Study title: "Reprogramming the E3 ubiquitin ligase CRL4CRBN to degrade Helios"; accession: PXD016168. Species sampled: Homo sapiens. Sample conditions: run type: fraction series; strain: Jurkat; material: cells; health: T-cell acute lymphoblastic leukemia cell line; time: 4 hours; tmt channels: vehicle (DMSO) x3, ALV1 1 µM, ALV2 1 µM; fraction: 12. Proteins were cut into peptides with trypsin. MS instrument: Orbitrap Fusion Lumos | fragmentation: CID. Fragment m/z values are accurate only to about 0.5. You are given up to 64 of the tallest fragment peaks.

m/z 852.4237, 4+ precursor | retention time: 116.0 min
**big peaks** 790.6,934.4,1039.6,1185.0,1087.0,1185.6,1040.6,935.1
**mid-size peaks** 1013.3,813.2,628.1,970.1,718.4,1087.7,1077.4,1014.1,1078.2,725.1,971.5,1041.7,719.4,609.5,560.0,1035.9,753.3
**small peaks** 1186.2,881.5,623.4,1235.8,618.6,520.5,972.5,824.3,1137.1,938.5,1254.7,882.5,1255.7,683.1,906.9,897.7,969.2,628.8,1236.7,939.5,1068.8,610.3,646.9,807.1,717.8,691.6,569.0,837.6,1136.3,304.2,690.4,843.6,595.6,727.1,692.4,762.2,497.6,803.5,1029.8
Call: [TMT6plex]-LC[Carbamidomethyl]SQYGTPVFSAPGHALHPGEPALGEAEER
Confidence: 99%
Elemental formula: C147[13C]4H229N40[15N]O47S
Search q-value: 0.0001
Measured neutral mass: 3405.666 Da
Ion assignments: 304.2 -> y2, 618.6 -> b9++, 623.4 -> y18+++, 628.1 -> y12++, 718.4 -> b4, 725.1 -> y21+++, 753.3 -> y14++, 803.5 -> y7, 881.5 -> b5, 882.5 -> b5 M+1, 934.4 -> y18++, 938.5 -> b6, 939.5 -> b6 M+1, 971.5 -> y9, 972.5 -> y9 M+1, 1013.3 -> y20++, 1039.6 -> b7, 1040.6 -> b7 M+1, 1077.4 -> b18++, 1087.0 -> y21++, 1136.3 -> y22++, 1185.0 -> y23++, 1235.8 -> b9